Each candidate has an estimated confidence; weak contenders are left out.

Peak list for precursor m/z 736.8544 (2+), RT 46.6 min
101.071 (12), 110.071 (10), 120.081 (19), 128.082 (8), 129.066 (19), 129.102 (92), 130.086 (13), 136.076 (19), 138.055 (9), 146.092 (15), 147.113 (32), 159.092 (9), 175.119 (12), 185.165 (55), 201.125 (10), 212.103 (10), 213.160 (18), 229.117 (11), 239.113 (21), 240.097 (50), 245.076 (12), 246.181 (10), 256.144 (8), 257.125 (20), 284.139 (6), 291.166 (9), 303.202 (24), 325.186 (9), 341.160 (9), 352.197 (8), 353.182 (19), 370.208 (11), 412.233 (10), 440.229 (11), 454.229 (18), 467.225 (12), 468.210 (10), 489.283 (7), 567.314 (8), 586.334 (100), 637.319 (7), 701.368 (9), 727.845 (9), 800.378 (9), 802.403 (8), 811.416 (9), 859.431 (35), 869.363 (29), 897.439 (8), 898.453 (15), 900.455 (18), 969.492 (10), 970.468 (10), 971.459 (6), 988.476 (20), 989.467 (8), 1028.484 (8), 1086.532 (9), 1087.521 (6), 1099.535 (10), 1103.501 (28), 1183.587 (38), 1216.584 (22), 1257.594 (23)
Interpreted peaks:
- 147.11: y1
- 246.18: y2
- 303.20: y3
- 489.28: y4
- 586.33: y5
- 701.37: y6
- 802.40: y7
- 859.43: y8
- 988.48: y9
- 1103.50: y10
- 1216.58: y11
- 257.13: b2
- 370.21: b3
- 129.10: y1-18
- 130.09: y1-17
- 970.47: y9-18
- 239.11: b2-18
- 240.10: b2-17
- 352.20: b3-18
- 353.18: b3-17
- 467.23: b4-18
- 468.21: b4-17
- 869.36: b8-18
- 101.07: a1
- 727.85: parent-18(2+)
- 201.13: LD-28 internal
- 229.12: LD internal
- 245.08: DE internal
- 256.14: PW-28 internal
- 284.14: PW internal
- 341.16: PWG internal
- 440.23: PWGV internal
- 159.09: imm(W)
Likeliest peptide: QQLDEGTDPWGVK - 0.99
Modified residues: none
Chemical formula: C64H97N17O23
Calculated monoisotopic mass: 1471.6943 Da
Error: -0.1 ppm
Bonds covered: 11 of 12
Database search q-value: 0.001

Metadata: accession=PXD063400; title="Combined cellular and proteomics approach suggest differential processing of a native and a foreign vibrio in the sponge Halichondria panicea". Experimental condition: organism: Halichondria panicea; material: dissociated sponge cells. The proteins underwent trypsin digestion. MS2 spectra: HCD, acquired on Q Exactive Plus.